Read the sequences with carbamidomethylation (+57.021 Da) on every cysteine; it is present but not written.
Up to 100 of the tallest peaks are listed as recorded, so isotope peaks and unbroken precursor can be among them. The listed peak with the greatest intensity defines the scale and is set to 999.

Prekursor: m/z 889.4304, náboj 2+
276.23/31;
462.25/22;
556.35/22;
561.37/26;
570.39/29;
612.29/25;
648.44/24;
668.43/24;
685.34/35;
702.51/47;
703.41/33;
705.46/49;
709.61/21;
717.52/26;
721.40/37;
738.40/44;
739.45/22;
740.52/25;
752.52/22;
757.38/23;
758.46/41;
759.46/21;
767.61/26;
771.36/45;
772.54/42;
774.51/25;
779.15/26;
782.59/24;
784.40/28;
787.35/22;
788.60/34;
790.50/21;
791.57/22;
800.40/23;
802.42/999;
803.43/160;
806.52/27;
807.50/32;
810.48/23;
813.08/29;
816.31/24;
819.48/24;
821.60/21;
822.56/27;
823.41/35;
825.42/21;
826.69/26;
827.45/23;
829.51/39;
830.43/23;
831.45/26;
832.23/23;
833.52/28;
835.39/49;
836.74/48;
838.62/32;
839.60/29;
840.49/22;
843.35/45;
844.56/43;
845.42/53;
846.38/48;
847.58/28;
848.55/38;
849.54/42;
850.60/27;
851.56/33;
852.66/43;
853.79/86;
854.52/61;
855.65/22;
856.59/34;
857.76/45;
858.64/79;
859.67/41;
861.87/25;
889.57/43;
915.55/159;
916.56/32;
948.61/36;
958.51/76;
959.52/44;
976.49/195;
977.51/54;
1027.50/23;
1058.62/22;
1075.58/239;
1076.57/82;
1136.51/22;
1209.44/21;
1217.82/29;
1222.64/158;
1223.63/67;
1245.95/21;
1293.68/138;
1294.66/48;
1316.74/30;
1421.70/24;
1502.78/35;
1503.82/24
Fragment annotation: 276.23: y2, 462.25: y4, 561.37: y5, 648.44: y6, 705.46: y7, 802.42: y8, 915.55: y9, 1075.58: y10, 1222.64: y11, 1293.68: y12, 1421.70: y13, 556.35: b6, 976.49: b9, 1316.74: b13, 1502.78: b15, 784.40: y8-H2O, 685.34: b7-H2O, 845.42: b8-H2O, 958.51: b9-H2O, 835.39: a8, 803.43: y8 13C, 916.56: y9 13C, 977.51: b9 13C, 1076.57: y10 13C, 1223.63: y11 13C, 1294.66: y12 13C, 1503.82: b15 13C
ID: GEGLQAFCIPGSVADTR (99%)
Molecular formula: C75H120N22O26S
Theoretical neutral mass: 1776.8465 Da
Share of listed intensity explained: 55%
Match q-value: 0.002
Observed mass: 1776.846 Da
Cleavage: one end was not made by the enzyme
Order taken from the database: G1-L4, A14-D15, T16-R17

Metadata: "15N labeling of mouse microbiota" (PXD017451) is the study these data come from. The sample: organism: Mus musculus gut microbiota; material: stool; treatment: 15N-labelled diet; mixture: labelled sample plus unlabelled day 0 reference. The proteins had been digested by trypsin. Mass spectrometer: LTQ Orbitrap Elite. Fragmentation method: CID. Fragment tolerance: 0.5 m/z.